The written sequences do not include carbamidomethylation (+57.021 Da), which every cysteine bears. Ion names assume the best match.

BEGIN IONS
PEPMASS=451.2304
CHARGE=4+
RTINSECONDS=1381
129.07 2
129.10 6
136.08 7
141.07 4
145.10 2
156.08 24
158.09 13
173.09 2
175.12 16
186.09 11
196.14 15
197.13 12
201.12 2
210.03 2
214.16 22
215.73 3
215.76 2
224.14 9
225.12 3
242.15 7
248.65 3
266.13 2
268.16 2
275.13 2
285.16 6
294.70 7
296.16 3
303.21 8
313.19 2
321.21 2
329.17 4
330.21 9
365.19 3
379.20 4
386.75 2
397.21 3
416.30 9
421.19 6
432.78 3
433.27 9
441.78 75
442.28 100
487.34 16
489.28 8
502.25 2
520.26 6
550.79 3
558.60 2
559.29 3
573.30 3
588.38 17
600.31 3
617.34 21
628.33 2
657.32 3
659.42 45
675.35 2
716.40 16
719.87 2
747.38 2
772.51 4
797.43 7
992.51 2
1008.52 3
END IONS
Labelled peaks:
m/z 156.08: y1
m/z 136.08: Imm-Y
m/z 520.26: y5
m/z 421.19: y4
m/z 329.17: y6^2+
m/z 1008.52: b8
m/z 657.32: y6
m/z 248.65: b4-NH3^2+
m/z 573.30: b9^2+
m/z 275.13: y2-H2O
m/z 558.60: y14^3+
m/z 719.87: b12^2+
Best match: KIRDFYNAHHVGAHH
Match probability: 0.90
Modifications: none; Explained intensity: 11%; Bonds covered: 7 of 14; Species: Ectocarpus siliculosus; Measured neutral mass: 1800.892 Da; Stretches of unproven order: I2-A8, A13-H14

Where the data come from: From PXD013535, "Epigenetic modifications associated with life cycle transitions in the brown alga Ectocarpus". Sample species: Ectocarpus siliculosus. Recorded for this sample: strain: Ec32; material: histones from isolated nuclei; extract: acid-extracted histones, SDS-PAGE gel band, protease digest. Proteins were cut into peptides with trypsin. The fragmentation method was HCD, and the measurements were made on Q Exactive HF-X.